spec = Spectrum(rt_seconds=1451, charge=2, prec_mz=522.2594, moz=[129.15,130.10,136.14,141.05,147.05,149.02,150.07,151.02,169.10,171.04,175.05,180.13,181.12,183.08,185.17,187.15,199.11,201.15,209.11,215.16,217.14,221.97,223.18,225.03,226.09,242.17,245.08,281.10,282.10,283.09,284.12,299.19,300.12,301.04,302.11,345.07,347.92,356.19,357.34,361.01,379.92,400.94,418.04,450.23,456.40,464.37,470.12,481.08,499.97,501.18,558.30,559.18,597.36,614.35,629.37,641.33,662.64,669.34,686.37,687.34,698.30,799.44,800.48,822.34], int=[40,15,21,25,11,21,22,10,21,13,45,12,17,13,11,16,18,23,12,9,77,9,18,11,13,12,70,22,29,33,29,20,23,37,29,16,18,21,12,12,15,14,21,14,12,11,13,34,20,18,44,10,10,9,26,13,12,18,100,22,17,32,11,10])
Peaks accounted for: 175.05 -> y1 +R, 558.30 -> y5, 629.37 -> y6 +A, 686.37 -> y7 +G, 799.44 -> y8 +L, 245.08 -> b2 +DE, 669.34 -> y7-NH3, 217.14 -> a2, 559.18 -> y5 13C, 687.34 -> y7 13C, 800.48 -> y8 13C
Leading candidate: DELGAGPQTR (confidence 0.99)
Mods: none
Calculated mass: 1042.5043 Da
Matched intensity: 33%
Backbone bonds with an ion: 5 of 9
Measured neutral mass: 1042.504 Da
Order not fixed by the main ion series: D1-E2, G6-T9

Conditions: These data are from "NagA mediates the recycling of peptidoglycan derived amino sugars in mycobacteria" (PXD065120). The sample was taken from Mycolicibacterium smegmatis. Proteins were proteolysed with trypsin. Run on Orbitrap Fusion. Fragments were measured at unit resolution, so match them within 0.5 m/z.